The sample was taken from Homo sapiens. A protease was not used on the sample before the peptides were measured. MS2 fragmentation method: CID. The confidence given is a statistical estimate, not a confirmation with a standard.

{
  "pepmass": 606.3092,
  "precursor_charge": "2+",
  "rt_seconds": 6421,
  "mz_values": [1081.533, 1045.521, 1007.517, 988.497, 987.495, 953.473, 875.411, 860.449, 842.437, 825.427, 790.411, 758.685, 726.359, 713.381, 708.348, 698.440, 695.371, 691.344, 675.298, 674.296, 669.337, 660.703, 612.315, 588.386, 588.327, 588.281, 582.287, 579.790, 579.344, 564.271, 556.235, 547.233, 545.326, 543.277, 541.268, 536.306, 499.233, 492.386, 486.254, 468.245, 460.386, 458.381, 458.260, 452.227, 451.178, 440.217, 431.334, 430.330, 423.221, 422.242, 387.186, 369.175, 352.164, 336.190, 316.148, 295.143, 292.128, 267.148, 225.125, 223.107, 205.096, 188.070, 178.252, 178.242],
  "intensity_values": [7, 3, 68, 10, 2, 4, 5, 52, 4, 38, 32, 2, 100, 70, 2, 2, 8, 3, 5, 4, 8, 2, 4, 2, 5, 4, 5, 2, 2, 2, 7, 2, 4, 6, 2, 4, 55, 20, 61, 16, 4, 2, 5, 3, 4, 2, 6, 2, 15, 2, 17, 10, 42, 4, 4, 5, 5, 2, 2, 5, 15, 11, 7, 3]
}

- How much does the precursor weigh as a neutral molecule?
  Multiplying (m/z − 1.00728) by 2 gives a neutral mass of 1210.604 Da.

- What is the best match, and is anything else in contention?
  AVSEVGGLFFW
Estimated probability: 0.99

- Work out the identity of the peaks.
  205.096 [y1], 352.164 [y2], 499.233 [y3], 612.315 [y4], 669.337 [y5], 726.359 [y6], 825.427 [y7], 387.186 [b4], 486.254 [b5], 543.277 [b6], 713.381 [b8], 860.449 [b9], 1007.517 [b10], 369.175 [b4-H2O], 468.245 [b5-H2O], 582.287 [b7-H2O], 695.371 [b8-H2O], 842.437 [b9-H2O], 458.260 [a5], 267.148 [int(FF-CO)], 295.143 [int(FF)], 316.148 [int(VSE)]
Another precursor seems to contribute: LLWDYVYQL, charge 2, m/z 606.82; its peaks: 423.221 [y3], 691.344 [b5], 790.411 [b6], 953.473 [b7], 1081.533 [b8]